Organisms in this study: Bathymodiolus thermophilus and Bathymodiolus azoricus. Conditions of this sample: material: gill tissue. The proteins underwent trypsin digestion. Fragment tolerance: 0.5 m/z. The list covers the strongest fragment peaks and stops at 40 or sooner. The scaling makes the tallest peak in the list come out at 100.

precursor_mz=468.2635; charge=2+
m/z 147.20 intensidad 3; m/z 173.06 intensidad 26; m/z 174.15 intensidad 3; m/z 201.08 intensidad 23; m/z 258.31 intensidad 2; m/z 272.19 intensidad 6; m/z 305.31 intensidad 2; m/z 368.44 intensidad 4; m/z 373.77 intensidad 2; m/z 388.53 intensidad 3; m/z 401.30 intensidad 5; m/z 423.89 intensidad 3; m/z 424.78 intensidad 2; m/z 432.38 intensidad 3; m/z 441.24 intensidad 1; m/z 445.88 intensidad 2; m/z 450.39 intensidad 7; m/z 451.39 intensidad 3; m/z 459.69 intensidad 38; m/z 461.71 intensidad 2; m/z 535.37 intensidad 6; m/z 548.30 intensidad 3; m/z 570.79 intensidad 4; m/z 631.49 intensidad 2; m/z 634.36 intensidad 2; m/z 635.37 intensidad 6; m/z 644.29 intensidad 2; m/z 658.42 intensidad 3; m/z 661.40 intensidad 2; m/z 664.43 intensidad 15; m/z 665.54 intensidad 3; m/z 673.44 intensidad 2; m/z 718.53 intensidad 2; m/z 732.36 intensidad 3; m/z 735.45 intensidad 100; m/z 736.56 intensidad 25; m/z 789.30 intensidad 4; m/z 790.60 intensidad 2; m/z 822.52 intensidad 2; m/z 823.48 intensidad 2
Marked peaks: [(147.20, "y1"), (535.37, "y4"), (664.43, "y5"), (735.45, "y6"), (368.44, "y6^2"), (201.08, "b2"), (272.19, "b3"), (401.30, "b4"), (548.30, "b5"), (661.40, "b6"), (173.06, "a2"), (459.69, "precursor-H2O^2"), (665.54, "y5+i"), (736.56, "y6+i")]
Leading candidate: SLAEFLQK 99%
Chemical formula: C43H70N10O13
Explained intensity: 79%
Bonds covered: 6 of 7
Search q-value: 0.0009
Order taken from the database: S1-L2